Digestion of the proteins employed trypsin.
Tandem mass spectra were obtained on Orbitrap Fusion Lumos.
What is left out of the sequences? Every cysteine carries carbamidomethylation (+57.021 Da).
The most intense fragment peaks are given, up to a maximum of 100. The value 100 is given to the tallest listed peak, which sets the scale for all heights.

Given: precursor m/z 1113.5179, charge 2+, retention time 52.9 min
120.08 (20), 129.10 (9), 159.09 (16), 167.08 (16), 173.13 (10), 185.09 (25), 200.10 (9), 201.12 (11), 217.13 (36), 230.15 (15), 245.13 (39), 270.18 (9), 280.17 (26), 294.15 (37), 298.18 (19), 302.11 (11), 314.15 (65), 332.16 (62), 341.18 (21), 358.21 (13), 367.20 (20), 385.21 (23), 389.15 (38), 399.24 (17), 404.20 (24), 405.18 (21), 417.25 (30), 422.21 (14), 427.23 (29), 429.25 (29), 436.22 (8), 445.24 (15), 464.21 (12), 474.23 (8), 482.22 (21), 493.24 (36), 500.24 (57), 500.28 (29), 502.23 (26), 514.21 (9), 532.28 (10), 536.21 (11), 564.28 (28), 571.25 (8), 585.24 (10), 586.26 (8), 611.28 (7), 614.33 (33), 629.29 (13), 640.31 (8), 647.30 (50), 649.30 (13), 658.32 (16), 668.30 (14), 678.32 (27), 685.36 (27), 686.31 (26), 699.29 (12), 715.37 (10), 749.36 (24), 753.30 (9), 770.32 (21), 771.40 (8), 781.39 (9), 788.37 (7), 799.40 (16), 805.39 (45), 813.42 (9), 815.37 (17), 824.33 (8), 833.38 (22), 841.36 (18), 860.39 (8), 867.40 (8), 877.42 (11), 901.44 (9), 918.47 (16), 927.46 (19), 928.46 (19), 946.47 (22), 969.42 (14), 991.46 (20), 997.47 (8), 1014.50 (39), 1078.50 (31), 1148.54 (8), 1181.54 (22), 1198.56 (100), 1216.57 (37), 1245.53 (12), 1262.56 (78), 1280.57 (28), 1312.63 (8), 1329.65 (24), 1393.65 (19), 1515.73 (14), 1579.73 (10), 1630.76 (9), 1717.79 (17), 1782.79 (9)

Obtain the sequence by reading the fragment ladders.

With m/z 1113.5179 and charge 2+, the precursor has a neutral mass of 2225.021 Da.

y-ion ladder, read starting at the C-terminus, from H2O plus a proton (19.018):
y2 294.15: +275.13 = a gap, perhaps F + Q, or K + M(+15.99)
y3 422.21: +128.06 = Q
y4 493.24: +71.03 = A
y5 564.28: +71.04 = A
y6 678.32: +114.04 = N
y7 749.36: +71.04 = A
y8 877.42: +128.06 = Q
y9 991.46: +114.04 = N
y10 1078.50: +87.04 = S
y ion 1280.57: +202.07 = a gap, perhaps A + M, or D + S
y ion 1393.65: +113.08 = L/I
y ion 1579.73: +186.08 = W
From the final y ion to the whole peptide (MH+): 646.30 = residues not identified by this step

b series from the N-terminal end, starting value H+ (1.007):
b2 245.13: +244.12 = a gap, perhaps F + P, or L/I + M
b3 332.16: +87.03 = S
b4 445.24: +113.08 = L/I
b5 532.28: +87.04 = S
b6 647.30: +115.02 = D
b7 833.38: +186.08 = W
b8 946.47: +113.09 = L/I
b ion 1148.54: +202.07 = a gap, perhaps A + M, or D + S

That gives [244.12 Da]SLSDWL[202.07 Da]SNQANAAQ[275.13 Da]; these steps do not settle the rest. L stands for leucine or isoleucine, which have the same mass.

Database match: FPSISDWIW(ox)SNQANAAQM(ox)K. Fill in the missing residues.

244.12 Da is FP, whose residues add up to 244.121.
202.07 Da is W(ox), whose residues add up to 202.074.
275.13 Da is M(ox)K, whose residues add up to 275.130.
Calculated mass 2225.021 Da; observed 2225.021 Da.

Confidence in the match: probable
Peak assignments: 294.15 (y2), 422.21 (y3), 493.24 (y4), 564.28 (y5), 678.32 (y6), 749.36 (y7), 877.42 (y8), 991.46 (y9), 1078.50 (y10), 1280.57 (y11), 1393.65 (y12), 1579.73 (y13), 245.13 (b2), 332.16 (b3), 445.24 (b4), 532.28 (b5), 647.30 (b6), 833.38 (b7), 946.47 (b8), 1148.54 (b9), 129.10 (y1-H2O), 230.15 (y2-CH4SO), 358.21 (y3-CH4SO), 404.20 (y3-H2O), 405.18 (y3-NH3), 429.25 (y4-CH4SO), 500.28 (y5-CH4SO), 614.33 (y6-CH4SO), 685.36 (y7-CH4SO), 813.42 (y8-CH4SO), 860.39 (y8-NH3), 927.46 (y9-CH4SO), 1014.50 (y10-CH4SO), 1216.57 (y11-CH4SO), 1262.56 (y11-H2O), 1329.65 (y12-CH4SO), 1515.73 (y13-CH4SO), 1630.76 (y14-CH4SO), 1717.79 (y15-CH4SO), 314.15 (b3-H2O), 427.23 (b4-H2O), 629.29 (b6-H2O), 815.37 (b7-H2O), 928.46 (b8-H2O), 217.13 (a2), 417.25 (a4), 805.39 (a7), 918.47 (a8), 280.17 (int. PSI-H2O), 298.18 (int. PSI), 385.21 (int. PSIS), 389.15 (int. SDW), 500.24 (int. PSISD), 502.23 (int. ISDW), 686.31 (int. PSISDW), 120.08 (imm F), 159.09 (imm W)